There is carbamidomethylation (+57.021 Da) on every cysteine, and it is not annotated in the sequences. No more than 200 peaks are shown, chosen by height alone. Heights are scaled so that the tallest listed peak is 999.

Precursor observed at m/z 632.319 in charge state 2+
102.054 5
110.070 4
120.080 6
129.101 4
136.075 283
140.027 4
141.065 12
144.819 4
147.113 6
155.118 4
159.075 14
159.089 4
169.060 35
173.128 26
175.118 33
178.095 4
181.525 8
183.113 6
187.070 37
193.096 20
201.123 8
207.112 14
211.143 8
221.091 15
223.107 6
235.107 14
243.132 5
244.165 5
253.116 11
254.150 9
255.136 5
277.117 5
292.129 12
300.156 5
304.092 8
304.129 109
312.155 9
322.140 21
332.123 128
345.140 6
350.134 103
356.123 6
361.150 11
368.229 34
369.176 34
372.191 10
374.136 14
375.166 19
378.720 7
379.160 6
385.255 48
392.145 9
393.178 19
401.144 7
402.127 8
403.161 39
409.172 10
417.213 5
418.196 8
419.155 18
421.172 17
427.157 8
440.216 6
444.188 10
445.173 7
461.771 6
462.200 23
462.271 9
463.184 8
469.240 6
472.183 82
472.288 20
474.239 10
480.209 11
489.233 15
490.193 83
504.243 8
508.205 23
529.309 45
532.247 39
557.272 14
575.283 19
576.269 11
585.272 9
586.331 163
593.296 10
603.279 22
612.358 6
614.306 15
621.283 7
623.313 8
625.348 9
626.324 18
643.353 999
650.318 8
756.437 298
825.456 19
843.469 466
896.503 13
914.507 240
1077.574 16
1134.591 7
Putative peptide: EGYASIGGGSPLR
Reliability: 0.99
Alternative assignments: n/a
Modified residues: none; Calculated mass: 1262.6255 Da; Backbone bonds with an ion: 11 of 12; Precursor neutral mass: 1262.623 Da
Fragment annotation: {"102.054": "a1", "136.075": "immonium Y", "159.075": "a2", "169.060": "b2-H2O", "173.128": "internal-SI-CO", "175.118": "y1", "183.113": "internal-SI-H2O", "187.070": "b2", "193.096": "internal-GY-CO", "201.123": "internal-SI", "207.112": "internal-YA-CO", "211.143": "internal-PL", "221.091": "internal-GY", "235.107": "internal-YA", "292.129": "internal-GYA", "322.140": "a3", "332.123": "b3-H2O", "350.134": "b3", "368.229": "y3-NH3", "378.720": "y8^2", "379.160": "internal-GYAS", "385.255": "y3", "393.178": "a4", "403.161": "b4-H2O", "421.172": "b4", "472.288": "y4", "480.209": "a5", "490.193": "b5-H2O", "508.205": "b5", "529.309": "y5", "586.331": "y6", "593.296": "a6", "603.279": "b6-H2O", "621.283": "b6", "623.313": "precursor-H2O^2", "625.348": "y7-H2O", "626.324": "y7-NH3", "643.353": "y7", "756.437": "y8", "825.456": "y9-H2O", "843.469": "y9", "896.503": "y10-H2O", "914.507": "y10", "1077.574": "y11", "1134.591": "y12"}

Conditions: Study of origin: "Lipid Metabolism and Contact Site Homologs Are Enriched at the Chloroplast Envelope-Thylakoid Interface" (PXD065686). Sample species: Lathyrus oleraceus. Conditions of this sample: material: chloroplast membrane fraction; extract: sucrose gradient membrane fraction, in-gel tryptic digest. The proteins underwent trypsin digestion. Spectra from Orbitrap Eclipse.